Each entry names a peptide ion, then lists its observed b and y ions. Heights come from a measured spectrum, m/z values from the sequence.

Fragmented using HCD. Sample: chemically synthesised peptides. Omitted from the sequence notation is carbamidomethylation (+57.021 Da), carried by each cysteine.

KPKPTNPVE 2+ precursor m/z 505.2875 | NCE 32
m/z = 382.227 RelativeIntensity = 100 annotation = b7++
m/z = 666.393 RelativeIntensity = 55 annotation = b6
m/z = 431.761 RelativeIntensity = 20 annotation = b8++
m/z = 344.182 RelativeIntensity = 16 annotation = y3
m/z = 226.155 RelativeIntensity = 11 annotation = b2
m/z = 881.473 RelativeIntensity = 9 annotation = y8
m/z = 148.060 RelativeIntensity = 8 annotation = y1
m/z = 333.700 RelativeIntensity = 6 annotation = b6++
m/z = 354.250 RelativeIntensity = 6 annotation = b3
m/z = 656.325 RelativeIntensity = 5 annotation = y6
m/z = 862.515 RelativeIntensity = 5 annotation = b8
m/z = 441.240 RelativeIntensity = 4 annotation = y8++
m/z = 247.129 RelativeIntensity = 3 annotation = y2
m/z = 784.420 RelativeIntensity = 3 annotation = y7
m/z = 451.303 RelativeIntensity = 2 annotation = b4
m/z = 552.350 RelativeIntensity = 2 annotation = b5
m/z = 458.225 RelativeIntensity = 1 annotation = y4
m/z = 763.446 RelativeIntensity = 1 annotation = b7

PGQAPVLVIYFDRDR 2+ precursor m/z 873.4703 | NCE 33
m/z = 283.140 RelativeIntensity = 100 annotation = b3
m/z = 175.119 RelativeIntensity = 79 annotation = y1
m/z = 354.177 RelativeIntensity = 69 annotation = b4
m/z = 696.885 RelativeIntensity = 60 annotation = y11++
m/z = 1571.822 RelativeIntensity = 45 annotation = b14
m/z = 446.247 RelativeIntensity = 31 annotation = y3
m/z = 1392.763 RelativeIntensity = 26 annotation = y11
m/z = 732.404 RelativeIntensity = 24 annotation = y12++
m/z = 824.944 RelativeIntensity = 21 annotation = y14++
m/z = 663.382 RelativeIntensity = 18 annotation = b7
m/z = 550.298 RelativeIntensity = 14 annotation = b6
m/z = 762.451 RelativeIntensity = 13 annotation = b8
m/z = 1300.694 RelativeIntensity = 11 annotation = b12
m/z = 984.490 RelativeIntensity = 10 annotation = y7
m/z = 875.535 RelativeIntensity = 9 annotation = b9
m/z = 1083.558 RelativeIntensity = 8 annotation = y8
m/z = 290.146 RelativeIntensity = 7 annotation = y2
m/z = 796.433 RelativeIntensity = 7 annotation = y13++
m/z = 1196.642 RelativeIntensity = 7 annotation = y9
m/z = 155.081 RelativeIntensity = 6 annotation = b2
m/z = 451.230 RelativeIntensity = 6 annotation = b5
m/z = 871.406 RelativeIntensity = 6 annotation = y6
m/z = 1463.801 RelativeIntensity = 6 annotation = y12
m/z = 598.825 RelativeIntensity = 4 annotation = y9++
m/z = 708.342 RelativeIntensity = 4 annotation = y5
m/z = 561.274 RelativeIntensity = 3 annotation = y4
m/z = 1456.795 RelativeIntensity = 3 annotation = b13

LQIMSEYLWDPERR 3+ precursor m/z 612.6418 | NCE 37
m/z = 557.315 RelativeIntensity = 100 annotation = y4
m/z = 242.150 RelativeIntensity = 65 annotation = b2
m/z = 279.161 RelativeIntensity = 48 annotation = y4++
m/z = 175.119 RelativeIntensity = 45 annotation = y1
m/z = 797.888 RelativeIntensity = 37 annotation = y12++
m/z = 741.346 RelativeIntensity = 32 annotation = y11++
m/z = 675.826 RelativeIntensity = 26 annotation = y10++
m/z = 331.220 RelativeIntensity = 22 annotation = y2
m/z = 567.788 RelativeIntensity = 16 annotation = y8++
m/z = 486.257 RelativeIntensity = 6 annotation = y7++
m/z = 166.114 RelativeIntensity = 5 annotation = y2++
m/z = 632.309 RelativeIntensity = 5 annotation = y9++
m/z = 858.422 RelativeIntensity = 5 annotation = y6
m/z = 355.234 RelativeIntensity = 4 annotation = b3
m/z = 672.342 RelativeIntensity = 4 annotation = y5
m/z = 429.714 RelativeIntensity = 3 annotation = y6++
m/z = 861.917 RelativeIntensity = 3 annotation = y13++
m/z = 971.506 RelativeIntensity = 3 annotation = y7
m/z = 1134.569 RelativeIntensity = 1 annotation = y8
m/z = 1350.644 RelativeIntensity = 1 annotation = y10

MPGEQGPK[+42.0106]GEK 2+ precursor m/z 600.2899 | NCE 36
m/z = 534.770 RelativeIntensity = 100 annotation = y10++
m/z = 971.479 RelativeIntensity = 71 annotation = y9
m/z = 657.357 RelativeIntensity = 59 annotation = y6
m/z = 1068.532 RelativeIntensity = 33 annotation = y10
m/z = 600.335 RelativeIntensity = 28 annotation = y5
m/z = 333.177 RelativeIntensity = 27 annotation = y3
m/z = 785.415 RelativeIntensity = 14 annotation = y7
m/z = 914.458 RelativeIntensity = 14 annotation = y8
m/z = 147.113 RelativeIntensity = 13 annotation = y1
m/z = 229.101 RelativeIntensity = 8 annotation = b2
m/z = 286.122 RelativeIntensity = 7 annotation = b3
m/z = 415.165 RelativeIntensity = 6 annotation = b4
m/z = 503.282 RelativeIntensity = 5 annotation = y4
m/z = 276.155 RelativeIntensity = 3 annotation = y2
m/z = 543.223 RelativeIntensity = 3 annotation = b5

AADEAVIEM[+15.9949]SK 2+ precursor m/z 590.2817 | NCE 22
m/z = 623.307 RelativeIntensity = 100 annotation = y5
m/z = 722.375 RelativeIntensity = 63 annotation = y6
m/z = 510.223 RelativeIntensity = 61 annotation = y4
m/z = 458.188 RelativeIntensity = 53 annotation = b5
m/z = 557.257 RelativeIntensity = 48 annotation = b6
m/z = 387.151 RelativeIntensity = 41 annotation = b4
m/z = 793.412 RelativeIntensity = 39 annotation = y7
m/z = 258.108 RelativeIntensity = 38 annotation = b3
m/z = 143.081 RelativeIntensity = 34 annotation = b2
m/z = 1037.482 RelativeIntensity = 22 annotation = y9
m/z = 381.180 RelativeIntensity = 21 annotation = y3
m/z = 519.245 RelativeIntensity = 16 annotation = y9++
m/z = 670.341 RelativeIntensity = 12 annotation = b7
m/z = 922.455 RelativeIntensity = 11 annotation = y8
m/z = 234.145 RelativeIntensity = 10 annotation = y2
m/z = 554.763 RelativeIntensity = 5 annotation = y10++
m/z = 147.113 RelativeIntensity = 4 annotation = y1
m/z = 799.383 RelativeIntensity = 3 annotation = b8
m/z = 461.731 RelativeIntensity = 2 annotation = y8++
m/z = 946.419 RelativeIntensity = 2 annotation = b9

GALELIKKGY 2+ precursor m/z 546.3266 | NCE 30
m/z = 482.297 RelativeIntensity = 100 annotation = y8++
m/z = 721.461 RelativeIntensity = 69 annotation = y6
m/z = 608.377 RelativeIntensity = 57 annotation = y5
m/z = 850.503 RelativeIntensity = 57 annotation = y7
m/z = 495.293 RelativeIntensity = 52 annotation = y4
m/z = 242.150 RelativeIntensity = 48 annotation = b3
m/z = 367.198 RelativeIntensity = 43 annotation = y3
m/z = 371.193 RelativeIntensity = 41 annotation = b4
m/z = 425.755 RelativeIntensity = 30 annotation = y7++
m/z = 484.277 RelativeIntensity = 28 annotation = b5
m/z = 239.103 RelativeIntensity = 20 annotation = y2
m/z = 517.816 RelativeIntensity = 15 annotation = y9++
m/z = 597.361 RelativeIntensity = 11 annotation = b6
m/z = 182.081 RelativeIntensity = 10 annotation = y1
m/z = 361.234 RelativeIntensity = 10 annotation = y6++
m/z = 853.551 RelativeIntensity = 10 annotation = b8
m/z = 129.066 RelativeIntensity = 9 annotation = b2
m/z = 963.587 RelativeIntensity = 9 annotation = y8
m/z = 455.790 RelativeIntensity = 7 annotation = b9++
m/z = 910.572 RelativeIntensity = 3 annotation = b9

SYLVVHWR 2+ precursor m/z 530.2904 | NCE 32
m/z = 251.103 RelativeIntensity = 100 annotation = b2
m/z = 597.326 RelativeIntensity = 81 annotation = y4
m/z = 696.394 RelativeIntensity = 68 annotation = y5
m/z = 364.187 RelativeIntensity = 58 annotation = b3
m/z = 809.478 RelativeIntensity = 53 annotation = y6
m/z = 498.257 RelativeIntensity = 47 annotation = y3
m/z = 405.243 RelativeIntensity = 42 annotation = y6++
m/z = 361.198 RelativeIntensity = 22 annotation = y2
m/z = 348.701 RelativeIntensity = 16 annotation = y5++
m/z = 299.166 RelativeIntensity = 13 annotation = y4++
m/z = 175.119 RelativeIntensity = 12 annotation = y1
m/z = 463.255 RelativeIntensity = 12 annotation = b4
m/z = 486.774 RelativeIntensity = 8 annotation = y7++
m/z = 562.324 RelativeIntensity = 2 annotation = b5
m/z = 699.382 RelativeIntensity = 2 annotation = b6

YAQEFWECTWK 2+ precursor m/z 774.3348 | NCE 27
m/z = 909.392 RelativeIntensity = 100 annotation = y6
m/z = 1056.461 RelativeIntensity = 87 annotation = y7
m/z = 1185.503 RelativeIntensity = 71 annotation = y8
m/z = 723.313 RelativeIntensity = 62 annotation = y5
m/z = 594.270 RelativeIntensity = 50 annotation = y4
m/z = 363.166 RelativeIntensity = 42 annotation = b3
m/z = 235.108 RelativeIntensity = 40 annotation = b2
m/z = 492.209 RelativeIntensity = 30 annotation = b4
m/z = 333.192 RelativeIntensity = 22 annotation = y2
m/z = 657.285 RelativeIntensity = 20 annotation = y9++
m/z = 1313.562 RelativeIntensity = 20 annotation = y9
m/z = 639.277 RelativeIntensity = 19 annotation = b5
m/z = 434.240 RelativeIntensity = 17 annotation = y3
m/z = 147.113 RelativeIntensity = 16 annotation = y1
m/z = 1384.599 RelativeIntensity = 9 annotation = y10
m/z = 528.734 RelativeIntensity = 7 annotation = y7++
m/z = 825.357 RelativeIntensity = 6 annotation = b6
m/z = 455.200 RelativeIntensity = 5 annotation = y6++
m/z = 692.803 RelativeIntensity = 5 annotation = y10++
m/z = 954.399 RelativeIntensity = 3 annotation = b7
m/z = 1114.430 RelativeIntensity = 1 annotation = b8

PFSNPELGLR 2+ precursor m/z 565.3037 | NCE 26
m/z = 885.479 RelativeIntensity = 100 annotation = y8
m/z = 684.404 RelativeIntensity = 77 annotation = y6
m/z = 245.128 RelativeIntensity = 35 annotation = b2
m/z = 1032.547 RelativeIntensity = 29 annotation = y9
m/z = 446.203 RelativeIntensity = 25 annotation = b4
m/z = 798.447 RelativeIntensity = 20 annotation = y7
m/z = 332.160 RelativeIntensity = 14 annotation = b3
m/z = 458.309 RelativeIntensity = 8 annotation = y4
m/z = 342.706 RelativeIntensity = 7 annotation = y6++
m/z = 345.224 RelativeIntensity = 6 annotation = y3
m/z = 175.119 RelativeIntensity = 5 annotation = y1
m/z = 288.203 RelativeIntensity = 2 annotation = y2
m/z = 516.777 RelativeIntensity = 2 annotation = y9++
m/z = 587.351 RelativeIntensity = 2 annotation = y5
m/z = 785.383 RelativeIntensity = 2 annotation = b7
m/z = 672.299 RelativeIntensity = 1 annotation = b6

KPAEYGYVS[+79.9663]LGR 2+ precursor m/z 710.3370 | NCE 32
m/z = 226.155 RelativeIntensity = 100 annotation = b2
m/z = 175.119 RelativeIntensity = 84 annotation = y1
m/z = 589.298 RelativeIntensity = 52 annotation = b5
m/z = 345.224 RelativeIntensity = 50 annotation = y3
m/z = 426.235 RelativeIntensity = 43 annotation = b4
m/z = 297.192 RelativeIntensity = 36 annotation = b3
m/z = 1291.572 RelativeIntensity = 34 annotation = y11
m/z = 232.140 RelativeIntensity = 30 annotation = y2
m/z = 646.320 RelativeIntensity = 30 annotation = b6
m/z = 994.439 RelativeIntensity = 25 annotation = y8
m/z = 809.383 RelativeIntensity = 23 annotation = b7
m/z = 512.223 RelativeIntensity = 14 annotation = y4
m/z = 908.451 RelativeIntensity = 11 annotation = b8
m/z = 1123.482 RelativeIntensity = 11 annotation = y9
m/z = 497.723 RelativeIntensity = 9 annotation = y8++

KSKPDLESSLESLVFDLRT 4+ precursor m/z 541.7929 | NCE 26
m/z = 651.346 RelativeIntensity = 100 annotation = y5
m/z = 707.875 RelativeIntensity = 33 annotation = b13++
m/z = 750.414 RelativeIntensity = 23 annotation = y6
m/z = 504.278 RelativeIntensity = 20 annotation = y4
m/z = 389.251 RelativeIntensity = 17 annotation = y3
m/z = 607.817 RelativeIntensity = 14 annotation = b11++
m/z = 326.177 RelativeIntensity = 12 annotation = y5++
m/z = 757.409 RelativeIntensity = 10 annotation = b14++
m/z = 375.711 RelativeIntensity = 7 annotation = y6++
m/z = 543.295 RelativeIntensity = 6 annotation = b10++
m/z = 505.275 RelativeIntensity = 4 annotation = b14+++
m/z = 120.066 RelativeIntensity = 3 annotation = y1
m/z = 434.558 RelativeIntensity = 3 annotation = b12+++
m/z = 472.252 RelativeIntensity = 2 annotation = b13+++
m/z = 486.753 RelativeIntensity = 2 annotation = b9++
m/z = 950.531 RelativeIntensity = 2 annotation = y8
m/z = 276.167 RelativeIntensity = 1 annotation = y2
m/z = 798.436 RelativeIntensity = 1 annotation = b7
m/z = 863.499 RelativeIntensity = 1 annotation = y7

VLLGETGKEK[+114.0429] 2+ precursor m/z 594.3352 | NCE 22
m/z = 862.427 RelativeIntensity = 100 annotation = y7
m/z = 488.259 RelativeIntensity = 94 annotation = y8++
m/z = 975.511 RelativeIntensity = 83 annotation = y8
m/z = 213.160 RelativeIntensity = 77 annotation = b2
m/z = 676.362 RelativeIntensity = 44 annotation = y5
m/z = 575.315 RelativeIntensity = 28 annotation = y4
m/z = 326.244 RelativeIntensity = 25 annotation = b3
m/z = 805.405 RelativeIntensity = 21 annotation = y6
m/z = 544.801 RelativeIntensity = 18 annotation = y9++
m/z = 512.308 RelativeIntensity = 14 annotation = b5
m/z = 261.156 RelativeIntensity = 11 annotation = y1
m/z = 927.515 RelativeIntensity = 9 annotation = b9
m/z = 383.265 RelativeIntensity = 7 annotation = b4
m/z = 390.198 RelativeIntensity = 5 annotation = y2
m/z = 613.356 RelativeIntensity = 5 annotation = b6
m/z = 518.293 RelativeIntensity = 4 annotation = y3